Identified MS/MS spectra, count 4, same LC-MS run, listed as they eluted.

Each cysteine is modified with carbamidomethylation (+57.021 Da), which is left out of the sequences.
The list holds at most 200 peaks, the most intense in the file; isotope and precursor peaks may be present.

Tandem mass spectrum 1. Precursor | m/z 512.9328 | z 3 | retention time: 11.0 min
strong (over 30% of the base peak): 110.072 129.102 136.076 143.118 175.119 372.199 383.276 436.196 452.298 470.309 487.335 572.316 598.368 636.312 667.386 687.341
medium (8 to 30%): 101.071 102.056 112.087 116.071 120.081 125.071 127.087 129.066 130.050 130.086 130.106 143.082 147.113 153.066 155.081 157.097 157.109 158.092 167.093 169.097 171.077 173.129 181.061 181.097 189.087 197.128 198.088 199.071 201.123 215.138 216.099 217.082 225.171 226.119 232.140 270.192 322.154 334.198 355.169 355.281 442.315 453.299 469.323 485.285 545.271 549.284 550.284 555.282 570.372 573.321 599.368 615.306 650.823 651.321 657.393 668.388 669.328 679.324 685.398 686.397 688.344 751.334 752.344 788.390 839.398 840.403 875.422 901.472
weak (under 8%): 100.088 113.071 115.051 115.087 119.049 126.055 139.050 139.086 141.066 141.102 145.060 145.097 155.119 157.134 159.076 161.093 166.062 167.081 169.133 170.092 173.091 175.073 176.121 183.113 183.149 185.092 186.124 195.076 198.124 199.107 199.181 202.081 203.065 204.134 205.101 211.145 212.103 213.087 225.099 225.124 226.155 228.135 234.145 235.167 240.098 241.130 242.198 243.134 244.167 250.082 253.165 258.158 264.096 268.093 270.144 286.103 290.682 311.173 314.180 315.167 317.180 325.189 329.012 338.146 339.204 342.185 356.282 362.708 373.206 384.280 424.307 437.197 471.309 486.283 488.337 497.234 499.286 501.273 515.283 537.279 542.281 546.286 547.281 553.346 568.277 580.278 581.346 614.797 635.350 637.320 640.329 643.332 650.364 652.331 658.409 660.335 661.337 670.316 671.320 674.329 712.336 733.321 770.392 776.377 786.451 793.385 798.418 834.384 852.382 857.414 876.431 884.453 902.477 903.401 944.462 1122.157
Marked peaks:
101.071,immonium Q
112.087,immonium R-17
127.087,b2-17^2+
153.066,y2-17^2+
157.109,y1-18
158.092,y1-17
175.119,y1
176.121,y1 iso1
242.198,a2
253.165,b2-17
258.158,y2-64
270.192,b2
290.682,b5-18^2+
315.167,int SLN
322.154,y2
334.198,b6-18^2+
355.281,a3
356.282,a3 iso1
372.199,y3-64
373.206,y3-64 iso1
383.276,b3
384.280,b3 iso1
436.196,y3
437.197,y3 iso1
442.315,a4
452.298,b4-18
453.299,b4-18 iso1
470.309,b4
471.309,b4 iso1
485.285,y4-64
549.284,y4
550.284,y4 iso1
570.372,a5
572.316,y5-64
573.321,y5-64 iso1
598.368,b5
599.368,b5 iso1
636.312,y5
637.320,y5 iso1
667.386,b6-18
668.388,b6-18 iso1
685.398,b6
686.397,b6 iso1
687.341,y6-64
688.344,y6-64 iso1
751.334,y6
752.344,y6 iso1
786.451,b7
788.390,y7-64
834.384,y7-18
852.382,y7
875.422,y8-64
876.431,y8-64 iso1
884.453,b8-17
901.472,b8
902.477,b8 iso1
Ranked matches:
1) RILSQSTDSLNM[Oxidation]R, 0.99
Theoretical neutral mass: 1535.7726 Da; Error: +2.6 ppm; Order taken from the database: R1-I2

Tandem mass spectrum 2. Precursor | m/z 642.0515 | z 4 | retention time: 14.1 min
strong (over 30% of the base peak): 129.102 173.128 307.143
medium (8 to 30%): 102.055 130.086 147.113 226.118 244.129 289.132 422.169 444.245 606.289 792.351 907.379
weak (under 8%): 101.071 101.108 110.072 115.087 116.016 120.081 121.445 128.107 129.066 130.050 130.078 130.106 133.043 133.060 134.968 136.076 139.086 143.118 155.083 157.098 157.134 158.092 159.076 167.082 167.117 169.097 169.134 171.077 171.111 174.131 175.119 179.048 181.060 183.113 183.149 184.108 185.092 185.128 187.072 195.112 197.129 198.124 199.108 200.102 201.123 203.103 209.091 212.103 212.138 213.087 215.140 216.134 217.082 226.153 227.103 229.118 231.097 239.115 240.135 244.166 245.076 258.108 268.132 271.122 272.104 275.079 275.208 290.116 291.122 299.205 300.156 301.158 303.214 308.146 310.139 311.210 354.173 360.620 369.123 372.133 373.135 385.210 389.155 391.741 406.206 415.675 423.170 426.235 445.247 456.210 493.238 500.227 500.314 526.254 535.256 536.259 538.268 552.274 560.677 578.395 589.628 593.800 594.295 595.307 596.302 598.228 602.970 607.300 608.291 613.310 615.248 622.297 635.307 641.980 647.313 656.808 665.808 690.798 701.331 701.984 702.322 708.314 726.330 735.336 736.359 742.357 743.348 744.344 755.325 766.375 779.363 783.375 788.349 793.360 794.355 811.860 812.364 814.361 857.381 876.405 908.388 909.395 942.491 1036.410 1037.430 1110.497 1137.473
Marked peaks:
101.108,immonium K
102.055,immonium E
129.102,y1-18
130.086,y1-17
133.043,immonium C(cam)
147.113,y1
157.134,int AL-28
159.076,int GE-28
173.128,a2
174.131,a2 iso1
183.113,b2-18
184.108,int PN-28
185.092,int DP-28
185.128,int AL
187.072,int GE
201.123,b2
203.103,int TE-28
212.103,int PN
213.087,int DP
216.134,int KD-28
217.082,int ED-28
229.118,int LD
231.097,int TE
244.129,int KD
245.076,int ED
258.108,int GEA
268.132,y4^2+
275.079,int NC
289.132,y2-18
290.116,y2-17
291.122,y2-17 iso1
300.156,int ALD
307.143,y2
308.146,y2 iso1
311.210,b3-18
372.133,int PNC
373.135,int DGEA
422.169,y3
423.170,y3 iso1
426.235,b4-18
444.245,b4
445.247,b4 iso1
500.227,int PNCK
535.256,y4
536.259,y4 iso1
606.289,y5
613.310,int PNCKL
690.798,y12^2+
735.336,y6
742.357,int PNCKLE
755.325,y13^2+
792.351,y7
793.360,y7 iso1
811.860,y14^2+
812.364,y14^2+ iso1
907.379,y8
908.388,y8 iso1
909.395,y8 iso2
1036.410,y9
1137.473,y10
Ranked matches:
1) SLKDPNCKLEDKTEDGEALDCK, 0.99
Theoretical neutral mass: 2564.1734 Da; Error: +1.3 ppm; Order taken from the database: S1-L2, K3-D4, P5-K8, D11-K12

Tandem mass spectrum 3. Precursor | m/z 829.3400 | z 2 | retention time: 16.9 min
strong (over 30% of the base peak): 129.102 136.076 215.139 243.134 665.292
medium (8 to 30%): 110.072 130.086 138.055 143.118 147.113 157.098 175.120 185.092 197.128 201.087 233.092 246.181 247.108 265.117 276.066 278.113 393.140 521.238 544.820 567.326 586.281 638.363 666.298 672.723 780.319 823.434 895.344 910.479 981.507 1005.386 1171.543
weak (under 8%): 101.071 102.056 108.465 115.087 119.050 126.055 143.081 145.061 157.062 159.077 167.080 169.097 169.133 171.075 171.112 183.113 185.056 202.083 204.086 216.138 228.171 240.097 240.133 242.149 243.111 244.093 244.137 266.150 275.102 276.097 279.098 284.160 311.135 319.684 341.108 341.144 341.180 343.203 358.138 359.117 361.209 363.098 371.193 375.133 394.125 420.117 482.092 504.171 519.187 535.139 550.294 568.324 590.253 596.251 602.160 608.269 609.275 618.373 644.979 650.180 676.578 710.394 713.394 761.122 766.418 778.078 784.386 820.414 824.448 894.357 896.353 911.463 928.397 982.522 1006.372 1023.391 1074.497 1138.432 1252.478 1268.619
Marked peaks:
101.071,immonium Q
102.056,immonium E
129.102,y1-18
130.086,y1-17
136.076,immonium Y
145.061,int GS
147.113,y1
215.139,a2
228.171,y2-18
243.134,b2
244.093,int DQ
244.137,b2 iso1
246.181,y2
276.066,int CD
278.113,int YN
358.138,int NDQ
359.117,int DQN[Deamidated]
361.209,y3
363.098,int SCD
375.133,int CDV
393.140,int YND
420.117,int DGSC
521.238,y4
608.269,y5
609.275,y5 iso1
665.292,y6
666.298,y6 iso1
780.319,y7
895.344,y8
896.353,y8 iso1
1005.386,y9-18
1006.372,y9-17
1138.432,y10
1252.478,y11
Ranked matches:
1) IEYNDQN[Deamidated]DGSCDVK, 0.90
2) IEYNDQ[Deamidated]NDGSCDVK, 0.10
The peaks do not settle the modification site.
Theoretical neutral mass: 1656.6573 Da; Error: +4.9 ppm; Order taken from the database: I1-E2, D5-Q6

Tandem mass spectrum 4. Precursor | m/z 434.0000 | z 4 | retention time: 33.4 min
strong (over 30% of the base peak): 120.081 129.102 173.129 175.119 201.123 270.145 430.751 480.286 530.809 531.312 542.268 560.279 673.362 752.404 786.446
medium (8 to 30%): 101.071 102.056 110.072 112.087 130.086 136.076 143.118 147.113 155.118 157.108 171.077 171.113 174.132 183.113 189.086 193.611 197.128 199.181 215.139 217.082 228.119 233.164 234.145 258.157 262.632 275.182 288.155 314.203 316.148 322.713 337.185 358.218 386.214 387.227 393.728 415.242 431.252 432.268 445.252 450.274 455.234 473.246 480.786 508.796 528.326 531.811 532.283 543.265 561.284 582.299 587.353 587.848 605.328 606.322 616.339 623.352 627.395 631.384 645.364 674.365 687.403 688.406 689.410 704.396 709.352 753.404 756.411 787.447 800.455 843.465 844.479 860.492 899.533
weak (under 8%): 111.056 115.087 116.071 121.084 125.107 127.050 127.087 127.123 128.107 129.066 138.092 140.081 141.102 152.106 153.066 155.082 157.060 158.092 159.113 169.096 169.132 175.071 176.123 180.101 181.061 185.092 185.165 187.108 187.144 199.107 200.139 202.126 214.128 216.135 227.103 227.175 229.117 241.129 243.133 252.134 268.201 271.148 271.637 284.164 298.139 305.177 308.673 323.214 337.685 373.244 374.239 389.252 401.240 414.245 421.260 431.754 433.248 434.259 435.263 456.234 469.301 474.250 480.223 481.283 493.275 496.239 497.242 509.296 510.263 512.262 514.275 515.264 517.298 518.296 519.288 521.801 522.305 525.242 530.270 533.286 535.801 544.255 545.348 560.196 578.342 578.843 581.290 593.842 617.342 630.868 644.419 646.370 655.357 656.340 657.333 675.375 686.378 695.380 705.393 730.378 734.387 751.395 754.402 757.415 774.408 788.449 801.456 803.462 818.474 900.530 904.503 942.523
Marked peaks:
101.071,immonium Q
102.056,immonium E
112.087,immonium R-17
157.060,int SS-18
157.108,y1-18
158.092,y1-17
159.113,int VS-28
169.096,int VS-18
173.129,int SL-28
174.132,int SL-28 iso1
175.071,int SS
175.119,y1
176.123,y1 iso1
183.113,int SL-18
187.108,int VS
187.144,int LT-28
189.086,int SE-28
193.611,b3^2+
197.128,int LT-18
201.123,int SL
202.126,int SL iso1
215.139,int LT
217.082,int SE
228.119,b4-18^2+
229.117,int EV
241.129,b2-17
258.157,b2
270.145,int SSL-18
271.148,int SSL-18 iso1
271.637,b5-18^2+
288.155,int SSL
298.139,int VSE-18
314.203,y5-17^2+
316.148,int VSE
322.713,y5^2+
323.214,y5^2+ iso1
337.185,b6^2+
337.685,b6^2+ iso1
358.218,a3
386.214,b3
401.240,int SLTV
415.242,y3-17
430.751,y7^2+
431.252,y7^2+ iso1
431.754,y7^2+ iso2
432.268,y3
445.252,a4
455.234,b4-18
456.234,b4-18 iso1
473.246,b4
474.250,b4 iso1
480.286,y8^2+
480.786,y8^2+ iso1
481.283,y8^2+ iso2
521.801,y9-18^2+
522.305,y9-18^2+ iso1
528.326,y4-17
530.809,y9^2+
531.312,y9^2+ iso1
531.811,y9^2+ iso2
532.283,a5
533.286,a5 iso1
542.268,b5-18
545.348,y4
560.279,b5
561.284,b5 iso1
578.342,y10-18^2+
578.843,y10-18^2+ iso1
587.353,y10^2+
627.395,y5-17
630.868,y11^2+
644.419,y5
645.364,a6
646.370,a6 iso1
655.357,b6-18
656.340,b6-17
673.362,b6
674.365,b6 iso1
774.408,b7
843.465,y7-17
860.492,y7
Ranked matches:
1) RTQSSLTVSEVLTRR, 0.90
Theoretical neutral mass: 1731.9591 Da; Error: +6.8 ppm; Order taken from the database: R1-T2, S9-E10, T13-R14

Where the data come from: The sample derives from Homo sapiens. Cell fractionation into secreted, cytoplasmic and nuclear proteins; bottom-up digestion; data-dependent LC-MS/MS on a Q Exactive Orbitrap; MaxQuant identification and label-free quantification. The sample: strain: primary human umbilical vein endothelial cells (HUVEC); material: cells; extract: nuclear protein fraction; treatment: untreated control; method: Q Exactive, data-dependent label-free. Peptides were produced with trypsin as the protease. Fragmentation method: HCD.